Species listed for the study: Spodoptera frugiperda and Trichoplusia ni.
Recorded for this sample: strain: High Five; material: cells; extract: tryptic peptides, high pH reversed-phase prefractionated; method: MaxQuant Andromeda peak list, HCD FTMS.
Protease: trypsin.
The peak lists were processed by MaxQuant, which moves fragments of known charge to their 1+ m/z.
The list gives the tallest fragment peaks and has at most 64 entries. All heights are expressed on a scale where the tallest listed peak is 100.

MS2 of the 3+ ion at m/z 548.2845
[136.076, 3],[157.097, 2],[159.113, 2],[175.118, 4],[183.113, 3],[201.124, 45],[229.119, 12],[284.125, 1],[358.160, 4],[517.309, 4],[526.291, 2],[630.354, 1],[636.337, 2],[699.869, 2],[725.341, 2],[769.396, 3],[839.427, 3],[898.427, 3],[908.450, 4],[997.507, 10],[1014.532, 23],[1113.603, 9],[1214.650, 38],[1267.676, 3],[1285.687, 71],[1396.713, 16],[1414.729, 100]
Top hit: DLEATVPREDAASIR 99%
Calculated mass: 1641.8322 Da
Explained intensity: 91%
Backbone bonds with an ion: 7 of 14
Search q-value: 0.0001
Residues the ladder does not order: D1-L2, P7-D10, A11-I14
Peaks accounted for: y1+ at 175.118, a2+ at 201.124, b2+ at 229.119, b3+ at 358.160, y5+ at 517.309, y9-NH3+ at 997.507, y9+ at 1014.532, y10+ at 1113.603, y11+ at 1214.650, y12-H2O+ at 1267.676, y12+ at 1285.687, y13-H2O+ at 1396.713, y13+ at 1414.729